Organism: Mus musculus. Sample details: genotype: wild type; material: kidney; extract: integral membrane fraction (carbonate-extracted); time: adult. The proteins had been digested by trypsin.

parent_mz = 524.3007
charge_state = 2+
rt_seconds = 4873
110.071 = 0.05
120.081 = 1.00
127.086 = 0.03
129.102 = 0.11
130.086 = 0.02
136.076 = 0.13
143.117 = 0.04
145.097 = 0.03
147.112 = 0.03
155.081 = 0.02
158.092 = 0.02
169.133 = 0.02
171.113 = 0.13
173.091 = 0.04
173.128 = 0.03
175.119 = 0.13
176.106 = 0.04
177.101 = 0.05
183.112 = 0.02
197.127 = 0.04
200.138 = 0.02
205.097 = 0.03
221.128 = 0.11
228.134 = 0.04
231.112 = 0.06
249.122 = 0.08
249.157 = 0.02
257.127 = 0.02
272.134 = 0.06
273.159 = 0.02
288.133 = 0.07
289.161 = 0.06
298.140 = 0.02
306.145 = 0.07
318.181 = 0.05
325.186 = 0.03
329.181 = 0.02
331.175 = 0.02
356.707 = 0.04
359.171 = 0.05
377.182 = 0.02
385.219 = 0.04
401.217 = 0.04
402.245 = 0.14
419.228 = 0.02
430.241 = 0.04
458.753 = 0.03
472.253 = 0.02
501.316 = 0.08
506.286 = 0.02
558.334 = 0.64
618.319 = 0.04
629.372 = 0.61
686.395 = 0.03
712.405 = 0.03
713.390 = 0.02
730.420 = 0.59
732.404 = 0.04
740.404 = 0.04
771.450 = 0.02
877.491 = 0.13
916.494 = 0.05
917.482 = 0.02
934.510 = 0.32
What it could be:
* LGFTAGVINR | confident, 99%
Modified residues: none; Formula: C47H78N14O13; Theoretical neutral mass: 1046.5873 Da; Matched intensity: 85%; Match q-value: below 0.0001; Neutral mass: 1046.587 Da; Order not shown by the fragments: none
Fragment assignments:
| m/z | ion |
|---|---|
| 120.081 | imm(F) |
| 143.117 | a2 |
| 145.097 | int. TA-CO |
| 155.081 | int. TA-H2O |
| 158.092 | y1-NH3 |
| 171.113 | b2 |
| 173.091 | int. TA |
| 175.119 | y1 |
| 177.101 | int. GF-CO |
| 200.138 | int. IN-CO |
| 205.097 | int. GF |
| 221.128 | int. FT-CO |
| 228.134 | int. IN |
| 231.112 | int. FT-H2O |
| 249.122 | int. FT |
| 272.134 | y2-NH3 |
| 288.133 | int. GFT-H2O |
| 289.161 | y2 |
| 306.145 | int. GFT |
| 318.181 | b3 |
| 329.181 | int. TAGV |
| 356.707 | y7-H2O(2+) |
| 377.182 | int. GFTA |
| 385.219 | y3-NH3 |
| 401.217 | b4-H2O |
| 402.245 | y3 |
| 419.228 | b4 |
| 430.241 | y8-H2O(2+) |
| 458.753 | y9-H2O(2+) |
| 472.253 | b5-H2O |
| 501.316 | y4 |
| 558.334 | y5 |
| 629.372 | y6 |
| 712.405 | y7-H2O |
| 713.390 | y7-NH3 |
| 730.420 | y7 |
| 877.491 | y8 |
| 916.494 | y9-H2O |
| 917.482 | y9-NH3 |
| 934.510 | y9 |